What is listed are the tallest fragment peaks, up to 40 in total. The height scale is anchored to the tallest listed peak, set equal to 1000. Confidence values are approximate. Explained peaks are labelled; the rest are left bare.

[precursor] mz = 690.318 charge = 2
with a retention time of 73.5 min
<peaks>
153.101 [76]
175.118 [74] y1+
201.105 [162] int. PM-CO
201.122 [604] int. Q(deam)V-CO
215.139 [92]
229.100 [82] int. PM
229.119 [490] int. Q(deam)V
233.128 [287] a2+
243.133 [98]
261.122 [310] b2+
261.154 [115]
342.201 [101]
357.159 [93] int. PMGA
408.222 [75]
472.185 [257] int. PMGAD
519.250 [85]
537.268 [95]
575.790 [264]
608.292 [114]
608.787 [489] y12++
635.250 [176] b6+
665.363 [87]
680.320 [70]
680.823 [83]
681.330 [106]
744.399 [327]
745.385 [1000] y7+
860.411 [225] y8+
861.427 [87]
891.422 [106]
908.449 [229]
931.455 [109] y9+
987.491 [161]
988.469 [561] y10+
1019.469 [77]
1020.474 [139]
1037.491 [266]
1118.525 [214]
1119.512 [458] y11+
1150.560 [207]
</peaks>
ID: YPMGADPTGQ(deam)VSR
Conf.: 90%
Modified residues: deamidation on Q10
Intensity explained: 62%
Order taken from the database: P7-S12

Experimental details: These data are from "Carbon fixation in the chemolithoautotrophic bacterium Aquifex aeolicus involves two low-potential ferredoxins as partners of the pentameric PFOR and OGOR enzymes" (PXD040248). Sample organism: Aquifex aeolicus. Sample details: strain: VF5; material: cells; medium: SME mineral medium with thiosulfate under H2/CO2; time: late exponential phase; extract: total protein extract (5% SDS), S-Trap digestion. Protein cleavage by trypsin. Instrument: Q Exactive (fragmentation by HCD).